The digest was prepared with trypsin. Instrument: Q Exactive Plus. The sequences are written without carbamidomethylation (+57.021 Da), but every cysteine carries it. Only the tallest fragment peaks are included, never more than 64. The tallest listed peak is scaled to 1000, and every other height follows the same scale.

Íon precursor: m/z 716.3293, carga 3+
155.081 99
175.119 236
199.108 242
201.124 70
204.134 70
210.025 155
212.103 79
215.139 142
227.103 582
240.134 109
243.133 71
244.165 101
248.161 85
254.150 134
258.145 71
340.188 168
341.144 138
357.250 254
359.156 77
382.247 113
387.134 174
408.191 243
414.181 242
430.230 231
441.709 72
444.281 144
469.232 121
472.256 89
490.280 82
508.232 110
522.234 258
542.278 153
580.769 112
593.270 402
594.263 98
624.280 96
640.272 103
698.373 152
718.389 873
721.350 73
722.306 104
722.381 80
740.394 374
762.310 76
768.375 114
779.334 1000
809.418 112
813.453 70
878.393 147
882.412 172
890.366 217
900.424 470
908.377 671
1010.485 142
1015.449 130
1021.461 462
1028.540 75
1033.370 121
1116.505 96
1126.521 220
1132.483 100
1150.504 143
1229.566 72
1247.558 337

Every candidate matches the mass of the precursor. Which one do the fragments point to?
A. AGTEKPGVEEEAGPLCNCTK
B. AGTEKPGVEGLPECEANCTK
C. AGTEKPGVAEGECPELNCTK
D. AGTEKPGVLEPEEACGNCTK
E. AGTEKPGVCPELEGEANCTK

It is E, AGTEKPGVCPELEGEANCTK.

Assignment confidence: 99%
Explained peaks:
- 779.334: y7
- 908.377: y8
- 227.103: internal PE
- 900.424: b9
- 1021.461: y9
- 593.270: y5
- 740.394: b8
- 1247.558: y11
- 522.234: y4
- 408.191: y3
- 199.108: internal PE-28
- 414.181: internal PGVC
- 1126.521: b11
- 890.366: y8-18
- 387.134: internal CPE
- 882.412: b9-18
- 340.188: internal PEL
- 1150.504: y10
- 215.139: internal EL-28
- 341.144: b4-18
- 254.150: internal PGV
- 469.232: internal PELE
- 382.247: internal KPGV
- 240.134: internal EK-18
- 640.272: internal PGVCPE
- 1132.483: y10-18
- 155.081: internal PG
- 624.280: y11^2
- 248.161: y2
- 722.381: b8-18
- 212.103: b3-18
- 359.156: b4
- 762.310: y7-17
- 441.709: b9-18^2
- 258.145: internal EK
- 243.133: internal EL